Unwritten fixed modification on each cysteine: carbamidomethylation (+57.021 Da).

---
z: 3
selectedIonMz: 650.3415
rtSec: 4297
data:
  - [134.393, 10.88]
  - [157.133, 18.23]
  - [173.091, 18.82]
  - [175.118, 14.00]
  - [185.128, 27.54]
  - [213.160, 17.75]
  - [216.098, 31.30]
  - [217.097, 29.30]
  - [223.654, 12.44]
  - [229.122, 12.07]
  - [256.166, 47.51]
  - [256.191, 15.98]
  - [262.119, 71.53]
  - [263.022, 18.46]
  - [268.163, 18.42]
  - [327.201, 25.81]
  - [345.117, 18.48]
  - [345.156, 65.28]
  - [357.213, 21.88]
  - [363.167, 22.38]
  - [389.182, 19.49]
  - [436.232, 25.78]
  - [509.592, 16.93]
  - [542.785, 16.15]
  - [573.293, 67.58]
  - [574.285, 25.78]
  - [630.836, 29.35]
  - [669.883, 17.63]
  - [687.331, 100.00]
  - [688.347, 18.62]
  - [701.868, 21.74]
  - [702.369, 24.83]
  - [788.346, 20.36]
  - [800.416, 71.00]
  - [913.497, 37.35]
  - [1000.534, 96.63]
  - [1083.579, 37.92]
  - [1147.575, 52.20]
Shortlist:
- FNTAIAALM[Oxidation]SLLNHFNR (99%)
Modifications: oxidation on M9
Molecular formula: C87H137N25O24S
Calculated monoisotopic mass: 1947.9989 Da
Error: +1.9 ppm
Protein match: Leucine--tRNA ligase (leuS, E6MFM6)
Protein positions: 672-688
Protein's organism: Pseudoramibacter alactolyticus
Order not shown by the fragments: F1-N2, A4-I5, F15-N16
Peaks accounted for: int AI-28 157.133; int TA 173.091; y1 175.118; int AI 185.128; int NT 216.098; int AIA 256.166; b2 262.119; int AIAA 327.201; b3-18 345.156; int TAIA 357.213; b3 363.167; y3 436.232; y4 573.293; y9^2 574.285; y10^2 630.836; y5 687.331; y12^2 701.868; y12^2+i 702.369; y6 800.416; y7 913.497; y8 1000.534; y9 1147.575

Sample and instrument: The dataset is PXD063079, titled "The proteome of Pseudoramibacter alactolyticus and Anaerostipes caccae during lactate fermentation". Species in the dataset: Anaerostipes caccae and Pseudoramibacter alactolyticus. The sample: material: cells; time: mid-exponential phase. Peptides were generated by digestion with trypsin. Recorded with HCD fragmentation (instrument: Q Exactive).